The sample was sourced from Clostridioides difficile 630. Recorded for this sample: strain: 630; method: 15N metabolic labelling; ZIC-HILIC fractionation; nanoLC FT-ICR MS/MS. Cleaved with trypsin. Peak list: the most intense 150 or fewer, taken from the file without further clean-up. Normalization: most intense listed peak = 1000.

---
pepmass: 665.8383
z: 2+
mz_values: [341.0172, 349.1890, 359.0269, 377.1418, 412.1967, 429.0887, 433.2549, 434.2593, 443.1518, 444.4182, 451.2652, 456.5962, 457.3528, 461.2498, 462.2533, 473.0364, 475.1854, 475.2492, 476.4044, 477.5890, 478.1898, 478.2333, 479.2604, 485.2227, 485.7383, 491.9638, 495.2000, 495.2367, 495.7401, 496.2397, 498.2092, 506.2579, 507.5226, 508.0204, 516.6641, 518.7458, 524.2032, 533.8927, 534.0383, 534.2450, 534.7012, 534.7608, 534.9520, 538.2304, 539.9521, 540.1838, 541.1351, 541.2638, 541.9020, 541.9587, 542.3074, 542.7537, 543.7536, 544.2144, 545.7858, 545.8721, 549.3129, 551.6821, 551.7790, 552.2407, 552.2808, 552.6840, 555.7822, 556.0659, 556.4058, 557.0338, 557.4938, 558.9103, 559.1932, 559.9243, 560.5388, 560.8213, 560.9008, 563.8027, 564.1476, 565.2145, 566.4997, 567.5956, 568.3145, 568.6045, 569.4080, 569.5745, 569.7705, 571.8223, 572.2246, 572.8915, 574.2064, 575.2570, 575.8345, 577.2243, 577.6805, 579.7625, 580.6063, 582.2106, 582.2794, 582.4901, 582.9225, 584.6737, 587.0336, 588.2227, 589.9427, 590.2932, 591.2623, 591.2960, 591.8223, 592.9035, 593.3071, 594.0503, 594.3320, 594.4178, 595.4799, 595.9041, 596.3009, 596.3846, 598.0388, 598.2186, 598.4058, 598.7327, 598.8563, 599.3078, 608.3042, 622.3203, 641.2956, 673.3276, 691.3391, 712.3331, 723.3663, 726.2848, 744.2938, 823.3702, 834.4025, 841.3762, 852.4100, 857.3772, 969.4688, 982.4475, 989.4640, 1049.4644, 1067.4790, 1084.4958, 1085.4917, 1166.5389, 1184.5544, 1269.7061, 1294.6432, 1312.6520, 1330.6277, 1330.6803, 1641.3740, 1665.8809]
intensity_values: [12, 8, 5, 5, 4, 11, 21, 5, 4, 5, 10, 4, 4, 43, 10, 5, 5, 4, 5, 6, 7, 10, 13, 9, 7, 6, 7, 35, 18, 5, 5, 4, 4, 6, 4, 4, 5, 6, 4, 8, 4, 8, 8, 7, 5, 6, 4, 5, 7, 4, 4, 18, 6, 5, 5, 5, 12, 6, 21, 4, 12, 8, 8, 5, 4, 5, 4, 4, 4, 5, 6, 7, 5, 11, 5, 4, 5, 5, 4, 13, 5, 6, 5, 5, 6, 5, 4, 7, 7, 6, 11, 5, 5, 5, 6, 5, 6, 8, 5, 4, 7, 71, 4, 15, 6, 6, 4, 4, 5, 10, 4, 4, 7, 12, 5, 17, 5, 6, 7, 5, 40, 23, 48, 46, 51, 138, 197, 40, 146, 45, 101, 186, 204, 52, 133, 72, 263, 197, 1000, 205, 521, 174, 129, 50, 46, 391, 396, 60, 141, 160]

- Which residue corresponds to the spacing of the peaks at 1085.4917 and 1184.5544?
  The spacing comes out at 99.0627. That corresponds to valine (V), residue mass 99.0684.

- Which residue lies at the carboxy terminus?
  The residue is lysine (K).

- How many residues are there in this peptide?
  The peptide has 11 residues.

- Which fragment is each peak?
  377.14	FND internal
451.27	a4
461.25	b4-H2O
462.25	b4-H2O isotope
475.25	y4
478.19	TFND internal
479.26	b4
485.74	b8²⁺
495.24	y8²⁺
495.74	y8²⁺ isotope
496.24	y8²⁺ 2nd isotope
534.25	b9-H2O²⁺
551.78	y9²⁺
552.28	y9²⁺ isotope
590.29	b5-H2O
591.30	b5-H2O isotope
608.30	b5
622.32	y5
691.34	b6-H2O
723.37	y6
834.40	y7-H2O
852.41	y7
989.46	y8
1067.48	b9-H2O
1085.49	b9
1166.54	b10-H2O
1184.55	b10

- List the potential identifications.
  EVLHETFNDVK [0.99]

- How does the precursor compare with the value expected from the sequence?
  Compared with the calculated m/z (665.8355), the error amounts to +4.2 ppm.